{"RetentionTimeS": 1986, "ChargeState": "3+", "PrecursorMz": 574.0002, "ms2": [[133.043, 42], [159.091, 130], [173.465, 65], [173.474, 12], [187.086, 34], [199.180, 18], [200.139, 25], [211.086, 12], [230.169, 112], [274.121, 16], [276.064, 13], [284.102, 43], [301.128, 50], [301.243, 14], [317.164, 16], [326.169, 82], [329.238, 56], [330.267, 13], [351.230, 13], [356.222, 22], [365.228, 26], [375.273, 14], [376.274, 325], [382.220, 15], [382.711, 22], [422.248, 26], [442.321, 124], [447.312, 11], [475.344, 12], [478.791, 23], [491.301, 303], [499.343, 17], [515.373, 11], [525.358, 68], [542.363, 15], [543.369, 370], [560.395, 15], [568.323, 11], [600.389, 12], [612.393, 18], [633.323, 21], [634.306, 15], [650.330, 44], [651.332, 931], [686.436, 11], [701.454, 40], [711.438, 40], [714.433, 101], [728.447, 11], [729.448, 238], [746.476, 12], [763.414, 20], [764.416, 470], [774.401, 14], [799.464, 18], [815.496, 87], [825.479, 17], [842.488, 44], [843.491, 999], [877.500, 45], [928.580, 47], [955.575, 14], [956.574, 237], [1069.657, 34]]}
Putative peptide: (tmt)-VLTWNILC(cam)DK(tmt)
Assignment confidence: high, 99%
Molecular formula: C73[13C]8H132N16[15N]2O20S
Precursor error: -0.4 ppm
Bonds covered: 9 of 9
Protein: CCR4-Not complex 3'-5'-exoribonuclease subunit Ccr4 (CTHT_0068500, G0SH31)
Species: Chaetomium thermophilum
Order taken from the database: none
Identified fragments:
ion	m/z
y1	376.274
y2	491.301
y3	651.332
y3^2	326.169
y4	764.416
y4^2	382.711
y5	877.500
b1	329.238
b2	442.321
b3	543.369
b4	729.448
b5	843.491
b6	956.574
b7	1069.657
y3-18	633.323
y3-17	634.306
y3-18^2	317.164
b3-18	525.358
b4-18	711.438
b5-18	825.479
a1	301.243
a3	515.373
a4	701.454
a5	815.496
a6	928.580
precursor-17^3	568.323
internal-LC(cam)	274.121
internal-C(cam)D	276.064
internal-WN	301.128
imm C(cam)	133.043
imm W	159.091
cleaved tag	230.169

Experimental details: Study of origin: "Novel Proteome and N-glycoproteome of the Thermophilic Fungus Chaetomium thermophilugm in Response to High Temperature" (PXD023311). Biological source: Thermochaetoides thermophila. Sample conditions: strain: CGMCC 3.17990; material: mycelium; medium: CCM medium; time: 3 days growth; temperature: 30, 50 and 55 °C mixed in one TMT set; fraction: 5. Cleaved with trypsin. The mass spectrometer used was Q Exactive Plus, with HCD as the fragmentation method.